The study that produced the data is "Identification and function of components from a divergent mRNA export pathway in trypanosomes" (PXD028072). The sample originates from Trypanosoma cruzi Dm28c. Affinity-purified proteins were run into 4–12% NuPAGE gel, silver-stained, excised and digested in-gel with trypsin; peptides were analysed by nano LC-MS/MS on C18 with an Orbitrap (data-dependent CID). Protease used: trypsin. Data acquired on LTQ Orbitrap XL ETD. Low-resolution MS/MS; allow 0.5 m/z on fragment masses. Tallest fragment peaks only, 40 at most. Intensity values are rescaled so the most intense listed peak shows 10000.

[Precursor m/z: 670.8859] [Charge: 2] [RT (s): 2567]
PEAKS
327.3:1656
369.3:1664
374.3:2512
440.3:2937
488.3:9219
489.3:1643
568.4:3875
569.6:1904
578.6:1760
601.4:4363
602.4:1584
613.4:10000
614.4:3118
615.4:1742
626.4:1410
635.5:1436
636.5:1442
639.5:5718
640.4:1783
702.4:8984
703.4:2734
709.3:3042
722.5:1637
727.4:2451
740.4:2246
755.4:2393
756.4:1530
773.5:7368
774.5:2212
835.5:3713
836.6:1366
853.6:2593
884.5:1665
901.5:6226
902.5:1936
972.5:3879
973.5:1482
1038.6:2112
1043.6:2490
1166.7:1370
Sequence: ALIAAQATLNAQR [99%]
Modified residues: none | Molecular formula: C57H101N19O18 | From protein: Uncharacterized protein (TCDM_07708, V5BE04) | Protein's organism: Trypanosoma cruzi | Observed mass: 1339.757 Da | Order not shown by the fragments: none
Fragment assignments: 369.3 is b4 | 374.3 is y3 | 440.3 is b5 | 488.3 is y4 | 489.3 is y4 13C | 568.4 is b6 | 569.6 is b6 13C | 601.4 is y5 | 602.4 is y5 13C | 635.5 is y12²⁺ | 639.5 is b7 | 640.4 is b7 13C | 702.4 is y6 | 703.4 is y6 13C | 722.5 is b8-H2O | 740.4 is b8 | 773.5 is y7 | 774.5 is y7 13C | 835.5 is b9-H2O | 836.6 is b9-H2O 13C | 853.6 is b9 | 884.5 is y8-NH3 | 901.5 is y8 | 902.5 is y8 13C | 972.5 is y9 | 973.5 is y9 13C | 1038.6 is b11 | 1043.6 is y10 | 1166.7 is b12